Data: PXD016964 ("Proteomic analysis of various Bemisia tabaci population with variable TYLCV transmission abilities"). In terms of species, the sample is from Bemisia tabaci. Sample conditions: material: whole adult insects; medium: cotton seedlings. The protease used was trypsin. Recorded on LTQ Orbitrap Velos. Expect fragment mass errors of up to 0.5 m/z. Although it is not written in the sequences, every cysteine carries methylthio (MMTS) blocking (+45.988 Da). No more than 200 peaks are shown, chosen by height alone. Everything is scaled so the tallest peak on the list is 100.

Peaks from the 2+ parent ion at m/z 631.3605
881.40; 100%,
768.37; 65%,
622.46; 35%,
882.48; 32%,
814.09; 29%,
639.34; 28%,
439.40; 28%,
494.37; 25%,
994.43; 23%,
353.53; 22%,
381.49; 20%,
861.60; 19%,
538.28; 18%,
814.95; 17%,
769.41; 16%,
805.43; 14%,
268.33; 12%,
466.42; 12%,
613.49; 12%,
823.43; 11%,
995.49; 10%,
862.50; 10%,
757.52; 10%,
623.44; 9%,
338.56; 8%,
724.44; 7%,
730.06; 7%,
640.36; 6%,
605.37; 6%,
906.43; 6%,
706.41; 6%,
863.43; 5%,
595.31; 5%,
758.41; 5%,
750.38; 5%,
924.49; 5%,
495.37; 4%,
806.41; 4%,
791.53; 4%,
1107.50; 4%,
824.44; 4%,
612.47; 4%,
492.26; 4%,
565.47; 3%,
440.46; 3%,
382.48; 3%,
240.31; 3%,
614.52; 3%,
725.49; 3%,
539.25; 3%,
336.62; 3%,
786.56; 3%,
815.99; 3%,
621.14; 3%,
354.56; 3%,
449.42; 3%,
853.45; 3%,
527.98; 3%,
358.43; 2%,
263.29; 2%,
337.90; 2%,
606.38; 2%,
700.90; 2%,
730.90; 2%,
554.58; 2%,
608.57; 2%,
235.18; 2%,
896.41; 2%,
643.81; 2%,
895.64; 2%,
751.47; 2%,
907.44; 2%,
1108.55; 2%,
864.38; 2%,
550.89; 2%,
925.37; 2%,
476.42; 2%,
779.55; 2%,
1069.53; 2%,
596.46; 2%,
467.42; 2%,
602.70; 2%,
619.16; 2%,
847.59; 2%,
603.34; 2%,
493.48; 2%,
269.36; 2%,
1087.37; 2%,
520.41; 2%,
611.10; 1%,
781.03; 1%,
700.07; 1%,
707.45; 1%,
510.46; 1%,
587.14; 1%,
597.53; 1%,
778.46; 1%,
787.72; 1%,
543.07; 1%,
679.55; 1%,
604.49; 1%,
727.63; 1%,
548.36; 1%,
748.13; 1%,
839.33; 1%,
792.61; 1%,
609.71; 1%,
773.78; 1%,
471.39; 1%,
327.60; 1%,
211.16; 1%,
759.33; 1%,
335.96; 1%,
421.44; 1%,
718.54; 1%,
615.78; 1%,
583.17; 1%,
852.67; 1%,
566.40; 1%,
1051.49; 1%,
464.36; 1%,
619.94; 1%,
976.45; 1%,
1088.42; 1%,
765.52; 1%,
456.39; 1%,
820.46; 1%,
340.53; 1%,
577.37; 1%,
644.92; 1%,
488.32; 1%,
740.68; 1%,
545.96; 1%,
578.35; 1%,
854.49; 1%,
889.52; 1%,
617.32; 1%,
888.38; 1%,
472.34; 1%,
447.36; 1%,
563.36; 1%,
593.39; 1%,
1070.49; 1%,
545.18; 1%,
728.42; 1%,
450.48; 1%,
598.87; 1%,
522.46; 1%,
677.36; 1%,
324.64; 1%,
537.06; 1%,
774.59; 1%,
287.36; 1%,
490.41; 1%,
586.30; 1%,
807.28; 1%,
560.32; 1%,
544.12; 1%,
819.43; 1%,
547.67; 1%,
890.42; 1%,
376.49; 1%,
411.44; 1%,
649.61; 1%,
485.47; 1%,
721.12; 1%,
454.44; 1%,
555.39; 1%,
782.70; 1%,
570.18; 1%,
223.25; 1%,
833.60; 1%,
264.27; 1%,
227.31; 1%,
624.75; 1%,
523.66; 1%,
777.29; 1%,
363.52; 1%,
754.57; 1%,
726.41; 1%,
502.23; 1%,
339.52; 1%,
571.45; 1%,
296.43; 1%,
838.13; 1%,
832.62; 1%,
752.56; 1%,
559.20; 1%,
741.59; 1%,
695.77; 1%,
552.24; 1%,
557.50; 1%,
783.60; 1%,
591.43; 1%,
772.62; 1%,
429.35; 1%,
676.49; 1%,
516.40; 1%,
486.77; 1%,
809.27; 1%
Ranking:
1. GPLILETVTYR (prob. 99%)
Formula: C58H96N14O17
Error: -1.1 ppm
Matched intensity: 60%
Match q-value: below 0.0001
Source protein: Pyruvate dehydrogenase E1 component subunit alpha (BEMITA_LOCUS6474, A0A9P0F3K3)
Measured neutral mass: 1260.706 Da
Order taken from the database: G1-L3, Y10-R11
Labelled peaks:
m/z 439.40: y3
m/z 538.28: y4
m/z 639.34: y5
m/z 768.37: y6
m/z 881.40: y7
m/z 994.43: y8
m/z 268.33: b3
m/z 381.49: b4
m/z 494.37: b5
m/z 724.44: b7
m/z 823.43: b8
m/z 924.49: b9
m/z 750.38: y6-18
m/z 605.37: b6-18
m/z 706.41: b7-18
m/z 805.43: b8-18
m/z 906.43: b9-18
m/z 240.31: a3
m/z 466.42: a5
m/z 622.46: parent-18^2+
m/z 382.48: b4 13C
m/z 440.46: y3 13C
m/z 495.37: b5 13C
m/z 539.25: y4 13C
m/z 606.38: b6-18 13C
m/z 640.36: y5 13C
m/z 707.45: b7-18 13C
m/z 725.49: b7 13C
m/z 751.47: y6-18 13C
m/z 769.41: y6 13C
m/z 806.41: b8-18 13C
m/z 824.44: b8 13C
m/z 882.48: y7 13C
m/z 907.44: b9-18 13C
m/z 925.37: b9 13C
m/z 995.49: y8 13C